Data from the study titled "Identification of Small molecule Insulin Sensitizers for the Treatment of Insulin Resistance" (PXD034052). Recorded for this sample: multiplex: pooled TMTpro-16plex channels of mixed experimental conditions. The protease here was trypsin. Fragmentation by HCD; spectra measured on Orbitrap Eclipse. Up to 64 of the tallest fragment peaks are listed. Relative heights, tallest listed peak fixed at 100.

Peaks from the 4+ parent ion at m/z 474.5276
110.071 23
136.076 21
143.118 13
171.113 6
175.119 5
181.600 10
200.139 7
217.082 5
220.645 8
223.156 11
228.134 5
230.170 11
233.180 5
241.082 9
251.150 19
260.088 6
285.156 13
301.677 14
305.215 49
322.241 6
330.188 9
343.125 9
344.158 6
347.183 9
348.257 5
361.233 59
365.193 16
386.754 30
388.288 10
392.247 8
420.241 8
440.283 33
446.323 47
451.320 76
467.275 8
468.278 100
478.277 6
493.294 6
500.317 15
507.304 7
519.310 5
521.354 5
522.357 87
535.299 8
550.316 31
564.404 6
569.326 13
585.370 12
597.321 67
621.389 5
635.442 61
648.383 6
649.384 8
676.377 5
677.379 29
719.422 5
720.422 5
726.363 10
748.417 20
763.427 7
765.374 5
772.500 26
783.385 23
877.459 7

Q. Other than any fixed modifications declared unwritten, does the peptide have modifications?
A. Yes; a TMTpro tag on the N-terminus and a TMTpro tag on K11.

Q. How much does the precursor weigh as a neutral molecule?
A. 1894.081 Da, calculated as (m/z − 1.00728) × 4.

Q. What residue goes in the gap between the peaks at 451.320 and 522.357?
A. The peaks are 71.037 apart, matching alanine (A) with residue mass 71.037.

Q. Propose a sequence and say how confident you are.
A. (tmtpro)-YEEGINIHLAK(tmtpro)
Match confidence: 99%

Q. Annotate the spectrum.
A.
ion	m/z
b1	468.278
y2	522.357
y1	451.320
b2	597.321
y3	635.442
whole tag	305.215
a1	440.283
y4²⁺	386.754
y4	772.500
immonium H	110.071
b4	783.385
immonium Y	136.076
internal IH	251.150
internal NIH	365.193
y6²⁺	500.317
internal GIN	285.156
internal GI-CO	143.118
a2	569.326
y8²⁺	585.370
internal IH-CO	223.156
b3	726.363
internal IN-CO	200.139
internal INIH	478.277
internal GI	171.113
internal IN	228.134
b4-H2O	765.374

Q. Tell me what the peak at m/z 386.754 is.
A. The annotation at m/z 386.754 is y4²⁺, which stands for the last 4 residues (HLAK), charge 2+.

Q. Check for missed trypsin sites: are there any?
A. None present.